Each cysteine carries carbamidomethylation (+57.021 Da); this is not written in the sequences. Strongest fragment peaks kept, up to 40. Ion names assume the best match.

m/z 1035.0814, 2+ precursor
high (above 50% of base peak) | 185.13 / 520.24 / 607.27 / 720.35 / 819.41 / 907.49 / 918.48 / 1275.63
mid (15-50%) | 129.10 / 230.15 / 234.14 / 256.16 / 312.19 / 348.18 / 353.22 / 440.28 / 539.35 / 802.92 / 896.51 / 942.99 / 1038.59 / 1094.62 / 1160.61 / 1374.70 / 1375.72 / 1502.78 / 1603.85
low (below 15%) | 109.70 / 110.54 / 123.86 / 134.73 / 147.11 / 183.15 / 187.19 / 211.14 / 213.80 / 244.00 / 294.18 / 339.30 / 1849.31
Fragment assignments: y1 = 147.11 | y2 = 234.14 | y3 = 348.18 | y5 = 520.24 | y6 = 607.27 | y7 = 720.35 | y8 = 819.41 | y9 = 918.48 | y11 = 1160.61 | y12 = 1275.63 | y13 = 1374.70 | y14 = 1502.78 | y15 = 1603.85 | y17++ = 907.49 | y18++ = 942.99 | b2 = 185.13 | b3 = 256.16 | b4 = 353.22 | b10 = 1038.59 | y1-H2O = 129.10 | int PL-CO = 183.15 | int PL = 211.14 | int TK = 230.15 | int PLT = 312.19 | int PLTK = 440.28 | int PLTKV = 539.35 | y13 iso1 = 1375.72
Shortlist:
* IAAPLTKVDEIVVLSGDNSK [almost certain]
Modifications: none | Elemental formula: C91H157N23O31 | Calculated mass: 2068.1416 Da | Precursor mass error: +3.2 ppm | Bond coverage: 17 of 19 | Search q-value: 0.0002 | Protein: Flotillin-2 (FLOT2, Q14254) | Residues: 371-390 | Taxon: Homo sapiens | Measured neutral mass: 2068.148 Da | Order not fixed by the main ion series: I1-A2, G16-D17

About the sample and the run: The specimen is from Homo sapiens. Conditions of this sample: run type: fraction series; material: kidney cortex biopsy, pooled; fraction: gel slice 14. For digestion, trypsin was used. Instrument: Q Exactive HF.